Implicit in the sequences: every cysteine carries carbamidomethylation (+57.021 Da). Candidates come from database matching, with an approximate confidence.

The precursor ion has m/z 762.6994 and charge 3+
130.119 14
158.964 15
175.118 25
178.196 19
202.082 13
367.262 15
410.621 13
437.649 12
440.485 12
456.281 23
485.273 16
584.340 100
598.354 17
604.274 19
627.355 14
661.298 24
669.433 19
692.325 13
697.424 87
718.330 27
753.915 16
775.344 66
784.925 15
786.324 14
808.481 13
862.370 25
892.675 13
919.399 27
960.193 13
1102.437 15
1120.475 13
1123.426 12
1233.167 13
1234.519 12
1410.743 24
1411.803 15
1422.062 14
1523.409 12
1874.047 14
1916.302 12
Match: (+28.03)-AAEK(+28.03)QIPGGGSGGGGSGSGGGGGGSGGGR
Match probability: 40%
Competing matches: none
Annotated peaks:
y1	175.118
y8	604.274
y9	661.298
y10	718.330
y11	775.344
y12	862.370
y13	919.399
y16	1120.475
y18	1234.519
b4	456.281
b5	584.340
b6	697.424
y23-H2O^2	786.324
a6	669.433
internal-GGS	202.082
internal-AEK(+28.03)Q	485.273

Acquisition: Source organism: Mus musculus. Recorded for this sample: strain: C57BL/6; material: primary cortical neurons (embryonic, 7 days in vitro); medium: neurobasal medium with B27; extract: N-terminal peptide enrichment (TAILS); fraction: fraction 2. Digestion protease: trypsin. Spectra were acquired by HCD fragmentation; the instrument was LTQ Orbitrap.